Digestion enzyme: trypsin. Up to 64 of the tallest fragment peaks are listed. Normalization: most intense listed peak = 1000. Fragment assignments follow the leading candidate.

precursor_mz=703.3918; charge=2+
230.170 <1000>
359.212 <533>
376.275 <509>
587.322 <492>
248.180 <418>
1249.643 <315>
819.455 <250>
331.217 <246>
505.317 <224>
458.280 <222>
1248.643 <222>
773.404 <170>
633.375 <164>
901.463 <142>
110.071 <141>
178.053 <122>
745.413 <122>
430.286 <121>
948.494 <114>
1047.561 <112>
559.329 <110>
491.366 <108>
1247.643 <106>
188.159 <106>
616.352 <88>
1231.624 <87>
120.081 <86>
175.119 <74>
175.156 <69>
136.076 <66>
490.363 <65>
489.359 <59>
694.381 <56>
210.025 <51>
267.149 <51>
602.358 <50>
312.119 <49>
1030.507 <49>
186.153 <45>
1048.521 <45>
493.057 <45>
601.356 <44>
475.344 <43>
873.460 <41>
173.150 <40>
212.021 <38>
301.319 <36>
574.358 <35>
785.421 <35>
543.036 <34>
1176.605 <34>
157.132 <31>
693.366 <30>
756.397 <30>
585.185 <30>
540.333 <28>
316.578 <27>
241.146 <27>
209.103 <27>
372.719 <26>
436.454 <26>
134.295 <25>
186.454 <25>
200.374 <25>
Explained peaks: 376.275 (y1+ +K[+229.1629]) | 505.317 (y2+ +E) | 633.375 (y3+ +Q) | 819.455 (y4+ +W) | 948.494 (y5+ +E) | 1047.561 (y6+ +V) | 359.212 (b1+ +[+229.1629]-E) | 458.280 (b2+ +V) | 587.322 (b3+ +E) | 773.404 (b4+ +W) | 901.463 (b5+ +Q) | 1030.507 (b6+ +E) | 616.352 (y3-NH3+) | 331.217 (a1+) | 430.286 (a2+) | 559.329 (a3+) | 873.460 (a5+) | 694.381 (precursor-H2O++) | 230.170 (tag ion)
Proposed peptides: {"[+229.1629]-EVEWQEK[+229.1629]": "near certain"}
Monoisotopic mass: 1404.7655 Da; Intensity explained: 59%; Bond coverage: 6 of 6; Residues whose order the peaks leave open: none